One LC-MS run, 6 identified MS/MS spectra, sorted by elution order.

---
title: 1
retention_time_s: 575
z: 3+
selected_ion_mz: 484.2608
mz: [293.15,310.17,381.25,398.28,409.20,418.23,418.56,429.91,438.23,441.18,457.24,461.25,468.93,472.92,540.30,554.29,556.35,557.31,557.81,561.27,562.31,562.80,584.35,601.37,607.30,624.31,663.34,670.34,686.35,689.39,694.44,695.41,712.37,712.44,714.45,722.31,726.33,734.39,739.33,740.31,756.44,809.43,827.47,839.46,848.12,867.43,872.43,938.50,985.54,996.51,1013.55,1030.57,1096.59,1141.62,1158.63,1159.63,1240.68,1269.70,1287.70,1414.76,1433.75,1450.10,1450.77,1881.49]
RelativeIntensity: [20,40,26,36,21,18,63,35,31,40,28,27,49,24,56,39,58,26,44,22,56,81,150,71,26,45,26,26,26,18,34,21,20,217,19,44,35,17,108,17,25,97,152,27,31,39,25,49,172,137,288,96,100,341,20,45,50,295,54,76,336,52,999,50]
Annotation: y2-NH3 (293.15), y2 (310.17), b3-NH3 (381.25), b3 (398.28), y3 (438.23), a5 (556.35), b9-H2O++ (562.31), b9-NH3++ (562.80), b5 (584.35), y4 (624.31), b6-H2O (694.44), b6-NH3 (695.41), b6 (712.44), y5-NH3 (722.31), y5 (739.33), b7-H2O (809.43), b7 (827.47), y6 (867.43), a8 (985.54), b8 (1013.55), b9 (1141.62), b10 (1269.70), parent (1450.77)
Call: RIKGEKDWQKY (99%)
Chemical formula: C66H103N19O18 | Precursor error: -8.5 ppm | Matched intensity: 63% | Bonds covered: 7 of 10 | Precursor neutral mass: 1449.761 Da | Stretches of unproven order: R1-K3, G4-E5

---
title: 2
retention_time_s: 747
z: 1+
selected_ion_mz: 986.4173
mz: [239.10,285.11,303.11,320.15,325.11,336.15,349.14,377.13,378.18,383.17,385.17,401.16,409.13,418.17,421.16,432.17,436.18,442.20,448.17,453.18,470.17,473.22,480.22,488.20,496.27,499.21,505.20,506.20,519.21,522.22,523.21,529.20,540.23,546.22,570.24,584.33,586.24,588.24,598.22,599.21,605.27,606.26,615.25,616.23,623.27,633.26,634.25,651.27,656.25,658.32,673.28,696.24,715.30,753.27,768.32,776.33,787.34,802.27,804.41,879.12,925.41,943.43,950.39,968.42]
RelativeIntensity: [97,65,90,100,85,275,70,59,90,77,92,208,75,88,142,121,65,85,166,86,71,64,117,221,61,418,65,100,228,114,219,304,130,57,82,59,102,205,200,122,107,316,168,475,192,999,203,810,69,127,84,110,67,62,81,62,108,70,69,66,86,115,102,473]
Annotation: y2 (239.10), y3 (336.15), b4-H2O (383.17), b4 (401.16), b5 (488.20), y4 (499.21), y5 (586.24), a6 (623.27), b6-H2O (633.26), b6-NH3 (634.25), b6 (651.27), y6 (673.28), b8-H2O (787.34), parent-H2O (968.42)
Call: GQQSSYPGY (99%)
Chemical formula: C43H59N11O16 | Precursor error: -4.2 ppm | Matched intensity: 42% | Bonds covered: 5 of 8 | Precursor neutral mass: 985.410 Da | Stretches of unproven order: G1-Q3, G8-Y9

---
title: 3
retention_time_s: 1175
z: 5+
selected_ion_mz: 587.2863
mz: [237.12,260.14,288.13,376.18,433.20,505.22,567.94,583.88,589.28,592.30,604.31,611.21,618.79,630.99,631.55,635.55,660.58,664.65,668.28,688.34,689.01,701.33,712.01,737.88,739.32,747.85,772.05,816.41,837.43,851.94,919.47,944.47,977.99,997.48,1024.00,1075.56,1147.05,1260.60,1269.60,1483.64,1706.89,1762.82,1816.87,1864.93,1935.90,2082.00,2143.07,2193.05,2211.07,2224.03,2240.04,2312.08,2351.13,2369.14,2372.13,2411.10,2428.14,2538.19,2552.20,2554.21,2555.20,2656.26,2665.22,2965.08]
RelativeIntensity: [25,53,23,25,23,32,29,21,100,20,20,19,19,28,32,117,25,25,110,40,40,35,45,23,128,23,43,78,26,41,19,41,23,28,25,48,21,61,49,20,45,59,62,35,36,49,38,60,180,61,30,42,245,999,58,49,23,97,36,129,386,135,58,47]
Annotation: internal TW-CO (260.14), internal TW (288.13), y3 (376.18), y4 (505.22), parent-NH3^5 (583.88), y5 (668.28), y6 (739.32), y21-NH3++ (1269.60), y17 (2082.00), y18-H2O (2193.05), y18 (2211.07), y19 (2312.08), y20-H2O (2351.13), y20 (2369.14), b20-NH3 (2411.10), b20 (2428.14), y21-NH3 (2538.19), y21 (2555.20), y22 (2656.26)
Call: IYTWGTEEFERSKRKNPAAYENDK (90%)
Chemical formula: C130H194N36O42 | Precursor error: -6.8 ppm | Matched intensity: 59% | Bonds covered: 10 of 23 | Precursor neutral mass: 2931.395 Da | Stretches of unproven order: I1-Y2, E8-A18, N22-K24

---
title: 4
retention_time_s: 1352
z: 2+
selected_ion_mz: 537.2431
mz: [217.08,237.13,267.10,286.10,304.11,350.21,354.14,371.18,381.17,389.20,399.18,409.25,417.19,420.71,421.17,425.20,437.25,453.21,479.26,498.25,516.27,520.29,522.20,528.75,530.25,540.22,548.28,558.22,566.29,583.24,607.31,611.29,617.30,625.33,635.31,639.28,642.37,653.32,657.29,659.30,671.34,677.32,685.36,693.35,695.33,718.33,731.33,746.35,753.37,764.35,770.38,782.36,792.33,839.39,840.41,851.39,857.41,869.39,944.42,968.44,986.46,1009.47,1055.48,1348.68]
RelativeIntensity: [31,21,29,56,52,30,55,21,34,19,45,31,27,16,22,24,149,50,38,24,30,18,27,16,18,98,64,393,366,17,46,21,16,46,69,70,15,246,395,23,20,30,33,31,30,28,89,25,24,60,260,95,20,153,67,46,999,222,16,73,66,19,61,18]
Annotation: b2 (217.08), internal VH (237.13), internal HE (267.10), b3-H2O (286.10), b3 (304.11), internal LVH (350.21), internal HES (354.14), a4 (389.20), b4-H2O (399.18), b4 (417.19), y3 (421.17), internal SLVH (437.25), internal VHES (453.21), internal LVHE (479.26), b5-H2O (498.25), b5 (516.27), y4-H2O (540.22), y4 (558.22), a6 (625.33), b6-H2O (635.31), y5-H2O (639.28), b6 (653.32), y5 (657.29), b7-H2O (764.35), y6 (770.38), b7 (782.36), y7-H2O (839.39), y7-H2O iso1 (840.41), b8-H2O (851.39), y7 (857.41), b8 (869.39), y8-H2O (968.44), y8 (986.46)
Call: SESLVHESW (99%)
Chemical formula: C47H68N12O17 | Precursor error: -10.1 ppm | Matched intensity: 77% | Bonds covered: 8 of 8 | Precursor neutral mass: 1072.472 Da | Stretches of unproven order: none

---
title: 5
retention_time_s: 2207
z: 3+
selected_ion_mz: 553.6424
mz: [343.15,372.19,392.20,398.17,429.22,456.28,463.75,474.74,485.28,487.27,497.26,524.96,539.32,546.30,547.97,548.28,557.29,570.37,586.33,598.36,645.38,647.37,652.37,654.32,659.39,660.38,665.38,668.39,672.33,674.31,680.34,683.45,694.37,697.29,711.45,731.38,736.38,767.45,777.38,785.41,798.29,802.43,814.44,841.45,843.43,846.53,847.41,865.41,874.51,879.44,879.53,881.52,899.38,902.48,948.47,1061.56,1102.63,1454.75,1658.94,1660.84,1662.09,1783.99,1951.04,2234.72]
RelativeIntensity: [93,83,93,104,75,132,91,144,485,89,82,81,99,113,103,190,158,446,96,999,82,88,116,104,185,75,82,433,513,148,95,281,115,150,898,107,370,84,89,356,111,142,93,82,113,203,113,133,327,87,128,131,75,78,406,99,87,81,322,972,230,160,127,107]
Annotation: b3 (372.19), internal LDKV (456.28), y8++ (474.74), b4 (485.28), parent-NH3+++ (547.97), y5 (557.29), a5 (570.37), b5 (598.36), y6-H2O (654.32), y6 (672.33), a6 (683.45), b6 (711.45), y7 (785.41), b7 (874.51), y8 (948.47), y9 (1061.56), b9 (1102.63)
Call: RNTLIIYLDKVSHS (99%)
Chemical formula: C74H123N21O22 | Precursor error: -5.9 ppm | Matched intensity: 45% | Bonds covered: 7 of 13 | Precursor neutral mass: 1657.905 Da | Stretches of unproven order: R1-T3, K10-S14

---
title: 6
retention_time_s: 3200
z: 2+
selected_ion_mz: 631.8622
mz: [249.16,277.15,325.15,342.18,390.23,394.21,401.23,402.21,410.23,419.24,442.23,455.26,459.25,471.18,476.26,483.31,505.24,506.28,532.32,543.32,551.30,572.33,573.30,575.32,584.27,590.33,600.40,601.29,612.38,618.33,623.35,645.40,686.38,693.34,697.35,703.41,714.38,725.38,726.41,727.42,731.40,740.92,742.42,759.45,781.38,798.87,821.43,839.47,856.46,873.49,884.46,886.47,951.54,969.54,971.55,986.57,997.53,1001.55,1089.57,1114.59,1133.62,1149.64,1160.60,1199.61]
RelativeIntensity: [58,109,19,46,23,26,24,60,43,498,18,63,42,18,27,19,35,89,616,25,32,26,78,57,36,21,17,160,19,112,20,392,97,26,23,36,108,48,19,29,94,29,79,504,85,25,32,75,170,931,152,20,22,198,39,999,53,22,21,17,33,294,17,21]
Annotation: a2 (249.16), b2 (277.15), internal LNN (342.18), b3 (390.23), y3-H2O (401.23), y3-NH3 (402.21), y3 (419.24), internal LNNI (455.26), internal YLNN (505.24), y4 (532.32), y9++ (575.32), a5 (590.33), b5-NH3 (601.29), b5 (618.33), parent-NH3++ (623.35), y5 (645.40), a6 (703.41), b6-NH3 (714.38), b6 (731.40), y6-NH3 (742.42), y6 (759.45), y7-NH3 (856.46), y7 (873.49), y8-NH3 (969.54), y8 (986.57), y9 (1149.64)
Call: IYLNNIIPRF (99%)
Chemical formula: C61H95N15O14 | Precursor error: -6.7 ppm | Matched intensity: 80% | Bonds covered: 7 of 9 | Precursor neutral mass: 1261.710 Da | Stretches of unproven order: P8-F10

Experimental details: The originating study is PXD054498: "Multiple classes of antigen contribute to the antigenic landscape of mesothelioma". The sample derives from Homo sapiens. Digestion protocol: none (no protease). Instrument: Bruker Daltonics timsTOF series.